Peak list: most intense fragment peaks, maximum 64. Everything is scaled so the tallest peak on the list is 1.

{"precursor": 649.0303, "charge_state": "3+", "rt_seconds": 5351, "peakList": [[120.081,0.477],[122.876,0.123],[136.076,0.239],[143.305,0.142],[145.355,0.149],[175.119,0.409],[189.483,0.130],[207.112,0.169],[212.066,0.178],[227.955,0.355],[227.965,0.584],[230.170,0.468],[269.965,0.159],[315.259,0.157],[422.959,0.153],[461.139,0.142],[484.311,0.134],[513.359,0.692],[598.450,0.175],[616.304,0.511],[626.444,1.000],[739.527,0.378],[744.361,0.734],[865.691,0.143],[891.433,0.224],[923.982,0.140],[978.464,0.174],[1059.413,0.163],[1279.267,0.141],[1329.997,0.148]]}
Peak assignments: 175.119 (y1 +R), 616.304 (y5), 744.361 (y7 +GA), 891.433 (y8 +F), 978.464 (y9 +S), 513.359 (b3 +[+229.1629]-ILG), 626.444 (b4 +L), 739.527 (b5 +L), 315.259 (a1), 598.450 (a4), 120.081 (Imm-F), 230.170 (tag ion)
Putative peptide: [+229.1629]-ILGLLNNSFGAPNTER (very high)
Calculated mass: 1944.0632 Da
Mass error: +3.0 ppm
Bonds covered: 8 of 15
Protein match: Not1, isoform H (Not1, A0A0B4LEZ3)
Location: 1810-1825
Organism: Drosophila melanogaster
Neutral mass: 1944.069 Da
Order taken from the database: I1-G3, G10-A11, P12-E15

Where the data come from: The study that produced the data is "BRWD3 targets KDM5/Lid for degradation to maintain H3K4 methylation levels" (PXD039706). This sample is of Drosophila melanogaster origin. The sample: material: embryos; time: 18-24 h after egg laying; extract: anti-HA immunoprecipitation; mixed conditions: BRWD3-HA IP and Oregon-R control IP, 3 replicates each. Cleaved with trypsin. MS/MS on Orbitrap Fusion, fragmentation by HCD.